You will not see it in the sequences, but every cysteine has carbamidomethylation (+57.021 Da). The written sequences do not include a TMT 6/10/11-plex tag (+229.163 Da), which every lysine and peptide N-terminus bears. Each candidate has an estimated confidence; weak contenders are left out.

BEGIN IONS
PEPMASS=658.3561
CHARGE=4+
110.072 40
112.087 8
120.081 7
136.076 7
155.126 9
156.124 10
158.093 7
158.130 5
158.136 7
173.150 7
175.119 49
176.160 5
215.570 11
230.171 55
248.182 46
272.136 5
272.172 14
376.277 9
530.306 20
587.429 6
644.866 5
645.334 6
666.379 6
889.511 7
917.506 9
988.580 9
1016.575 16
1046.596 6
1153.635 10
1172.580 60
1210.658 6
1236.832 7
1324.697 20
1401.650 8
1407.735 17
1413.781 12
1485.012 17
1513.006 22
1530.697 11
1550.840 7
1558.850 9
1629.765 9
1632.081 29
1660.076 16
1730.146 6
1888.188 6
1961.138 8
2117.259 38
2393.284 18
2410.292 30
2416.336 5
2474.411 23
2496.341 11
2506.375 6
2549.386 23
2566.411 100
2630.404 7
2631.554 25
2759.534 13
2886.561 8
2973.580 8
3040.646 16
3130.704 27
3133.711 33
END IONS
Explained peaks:
* 175.119 = y1
* 1046.596 = y6
* 917.506 = b6
* 1016.575 = b7
* 1153.635 = b8
* 1210.658 = b9
* 1324.697 = b10
* 158.093 = y1-NH3
* 272.136 = y2-H2O
* 1413.781 = y10-CH4SO
* 1550.840 = y11-CH4SO
* 666.379 = b4-NH3
* 1407.735 = b11-CH4SO
* 889.511 = a6
* 988.580 = a7
* 2630.404 = prec
* 110.072 = imm. H
* 112.087 = imm. R-NH3
* 136.076 = imm. Y
* 230.171 = tag ion
Sequence: ERPAYAVHGNM(ox)LHYVKDR
Conf.: fairly confident
Formula: C111[13C]8H186N32[15N]2O31S | Monoisotopic mass: 2629.3953 Da | Mass error: -0.0 ppm | Intensity explained: 28% | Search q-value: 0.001 | Protein match: Coatomer subunit alpha (COPA, P53621) | Position in protein: 322-339

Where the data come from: Species of origin: Homo sapiens. Sample details: strain: iPSC line with NKX2-1 GFP and SFTPC tdTomato reporters; material: iPSC-derived alveolar epithelial type 2 cells; genotype: doxycycline-inducible KRAS G12D in AAVS1; extract: whole proteome; tmt mix: doxycycline vs vehicle. Protease for the digest: trypsin. Recorded on Q Exactive HF-X. Note that fragments of known charge are reported as if singly charged.